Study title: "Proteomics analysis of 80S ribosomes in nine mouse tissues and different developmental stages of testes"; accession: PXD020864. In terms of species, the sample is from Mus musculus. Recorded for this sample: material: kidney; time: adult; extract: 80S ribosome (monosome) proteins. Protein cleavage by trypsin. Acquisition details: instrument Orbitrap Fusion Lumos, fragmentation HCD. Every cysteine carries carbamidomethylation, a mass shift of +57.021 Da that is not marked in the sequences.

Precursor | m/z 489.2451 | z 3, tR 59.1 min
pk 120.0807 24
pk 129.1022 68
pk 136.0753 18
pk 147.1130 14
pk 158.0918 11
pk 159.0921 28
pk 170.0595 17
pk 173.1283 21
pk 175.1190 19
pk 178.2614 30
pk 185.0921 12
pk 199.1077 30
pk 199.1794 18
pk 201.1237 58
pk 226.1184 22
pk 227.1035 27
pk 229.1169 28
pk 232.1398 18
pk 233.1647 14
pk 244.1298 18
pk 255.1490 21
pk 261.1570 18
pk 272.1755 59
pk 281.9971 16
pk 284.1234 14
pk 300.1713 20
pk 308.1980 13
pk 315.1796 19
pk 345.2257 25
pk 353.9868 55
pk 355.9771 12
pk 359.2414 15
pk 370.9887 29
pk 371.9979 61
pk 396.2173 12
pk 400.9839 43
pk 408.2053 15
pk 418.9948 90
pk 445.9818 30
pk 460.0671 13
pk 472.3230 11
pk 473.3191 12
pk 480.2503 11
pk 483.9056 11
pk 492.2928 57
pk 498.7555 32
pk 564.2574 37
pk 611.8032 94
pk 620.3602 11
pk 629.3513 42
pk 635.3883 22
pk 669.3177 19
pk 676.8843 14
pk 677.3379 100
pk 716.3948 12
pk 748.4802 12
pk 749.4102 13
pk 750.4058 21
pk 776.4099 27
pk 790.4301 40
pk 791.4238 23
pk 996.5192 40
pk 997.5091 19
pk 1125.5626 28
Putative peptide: KDPEGYFHFIGR
Confidence in the match: near certain, 99%
Mods: none | Elemental formula: C69H96N18O18 | Precursor error: -1.0 ppm | Protein: Acyl-coenzyme A synthetase ACSM2, mitochondrial (Acsm2, Q8K0L3) | Order taken from the database: P3-E4, G5-F7
Ions assigned: F immonium (120.0807); Y immonium (136.0753); y1-NH3 (158.0918); y1 (175.1190); b2-H2O (226.1184); b2-NH3 (227.1035); y2 (232.1398); b2 (244.1298); PEG internal (284.1234); y5++ (315.1796); y3 (345.2257); y10+++ (408.2053); y4 (492.2928); y8++ (498.7555); y10++ (611.8032); y5 (629.3513); y11++ (669.3177)